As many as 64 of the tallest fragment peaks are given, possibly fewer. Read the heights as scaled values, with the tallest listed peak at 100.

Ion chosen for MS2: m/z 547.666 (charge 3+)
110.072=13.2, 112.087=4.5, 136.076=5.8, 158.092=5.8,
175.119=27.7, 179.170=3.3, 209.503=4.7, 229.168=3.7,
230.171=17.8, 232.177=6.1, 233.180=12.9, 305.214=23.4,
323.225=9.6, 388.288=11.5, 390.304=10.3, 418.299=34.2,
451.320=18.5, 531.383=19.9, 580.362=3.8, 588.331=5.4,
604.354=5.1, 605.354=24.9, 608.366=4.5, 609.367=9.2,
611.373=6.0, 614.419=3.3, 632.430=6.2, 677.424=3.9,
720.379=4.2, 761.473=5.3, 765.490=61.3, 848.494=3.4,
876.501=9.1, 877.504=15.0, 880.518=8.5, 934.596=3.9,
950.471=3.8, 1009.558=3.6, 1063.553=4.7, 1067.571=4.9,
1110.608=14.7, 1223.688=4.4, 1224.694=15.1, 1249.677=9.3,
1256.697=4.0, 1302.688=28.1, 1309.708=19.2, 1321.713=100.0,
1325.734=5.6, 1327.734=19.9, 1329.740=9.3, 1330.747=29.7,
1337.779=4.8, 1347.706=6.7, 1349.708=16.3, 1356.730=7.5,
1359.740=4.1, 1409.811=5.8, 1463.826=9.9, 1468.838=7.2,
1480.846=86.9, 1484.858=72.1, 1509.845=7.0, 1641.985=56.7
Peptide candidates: {"(+304.21)-LITEDASK(+304.21)R": "near certain, 99%"}
Molecular formula: C59[13C]14H127N15[15N]4O22
Calculated monoisotopic mass: 1639.9754 Da
Matched intensity: 25%
Backbone bonds with an ion: 6 of 8
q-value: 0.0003
From protein: Isocitrate dehydrogenase [NAD] subunit, mitochondrial (IDH3A, A0A9F3QTZ4)
Protein positions: 170-178
Neutral mass: 1639.976 Da
Peak identities:
- y4+, 765.490
- b1+, 418.299
- y1+, 175.119
- tag ion, 305.214
- b2+, 531.383
- y7+, 1110.608
- a1+, 390.304
- b5+, 876.501
- y5+, 880.518
- b3+, 632.430
- y1-NH3+, 158.092
- b4+, 761.473
- imm. R-NH3, 112.087
- y8+, 1223.688
- y3-NH3+, 677.424
- y6+, 1009.558
- b3-H2O+, 614.419

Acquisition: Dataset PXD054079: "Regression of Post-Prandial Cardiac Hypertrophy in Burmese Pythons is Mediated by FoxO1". The sample derives from Python bivittatus. Recorded for this sample: material: heart ventricle tissue; mixed: pooled feeding timepoints (TMT multiplex). Peptides were generated by digestion with trypsin. Source instrument: Q Exactive HF-X. Note that fragments of known charge are reported as if singly charged.